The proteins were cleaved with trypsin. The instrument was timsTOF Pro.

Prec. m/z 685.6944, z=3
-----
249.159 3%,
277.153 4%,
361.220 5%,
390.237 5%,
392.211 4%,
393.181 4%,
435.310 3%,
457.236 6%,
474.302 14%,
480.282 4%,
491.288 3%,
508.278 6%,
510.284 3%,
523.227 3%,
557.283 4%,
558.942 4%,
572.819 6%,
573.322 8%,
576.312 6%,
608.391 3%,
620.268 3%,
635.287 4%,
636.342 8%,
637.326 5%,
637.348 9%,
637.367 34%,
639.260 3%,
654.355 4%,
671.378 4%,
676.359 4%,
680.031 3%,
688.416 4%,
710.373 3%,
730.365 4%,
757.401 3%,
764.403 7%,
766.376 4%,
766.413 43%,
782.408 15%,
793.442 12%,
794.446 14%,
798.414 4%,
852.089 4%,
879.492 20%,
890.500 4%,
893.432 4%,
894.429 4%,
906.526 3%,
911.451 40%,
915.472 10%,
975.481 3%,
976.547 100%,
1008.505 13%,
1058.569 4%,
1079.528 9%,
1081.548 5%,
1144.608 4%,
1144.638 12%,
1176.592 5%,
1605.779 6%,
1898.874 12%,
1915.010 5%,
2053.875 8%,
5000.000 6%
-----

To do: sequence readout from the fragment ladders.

Charge 3+ and m/z 685.6944 put the neutral mass of the precursor at 2054.061 Da.

Reading the y ions from the C-terminus, with water plus a proton (19.018) as the start:
y 361.220: +342.202 = an unread stretch
y 474.302: +113.082 = L/I
y 637.367: +163.065 = Y
y 766.413: +129.046 = E
y 879.492: +113.079 = L/I
y 976.547: +97.055 = P
y 1144.638: +168.091 = perhaps A + P (order unknown)
MH+ exceeds the last y ion by 910.43, corresponding to an unread stretch

The b series is read from the N-terminus and starts from a proton (1.007):
b2 277.153: +276.146 = perhaps L/I + Y (order unknown)
b3 390.237: +113.084 = L/I
b4 491.288: +101.051 = T
b5 654.355: +163.067 = Y
b6 782.408: +128.053 = Q
b7 911.451: +129.043 = E
b8 1008.505: +97.054 = P
b9 1079.528: +71.023 = A
b10 1176.592: +97.064 = P

What the steps support is [gap 276.146]LTYQEPAPLEYL[gap 342.202]; they leave the rest open. L stands for leucine or isoleucine, which have the same mass.

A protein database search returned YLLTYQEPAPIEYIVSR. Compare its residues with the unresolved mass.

YL weighs 276.147, for the gap of 276.146.
VSR weighs 342.202, for the gap of 342.202.
Calculated mass 2054.072 Da; observed 2054.061 Da.

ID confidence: 90%
Ions assigned: a2 = 249.159, b2 = 277.153, y3 = 361.220, b3 = 390.237, y4 = 474.302, b4 = 491.288, PAPIE internal = 508.278, y10^2+ = 572.819, y10^2+ isotope = 573.322, b5-H2O = 636.342, y11^2+ = 637.348, y5 = 637.367, b5 = 654.355, prec-NH3^3+ = 680.031, b6-H2O = 764.403, y6 = 766.413, b6 = 782.408, y7 = 879.492, b7-H2O = 893.432, b7-NH3 = 894.429, b7 = 911.451, y8 = 976.547, b8 = 1008.505, b9 = 1079.528, y10 = 1144.638, b10 = 1176.592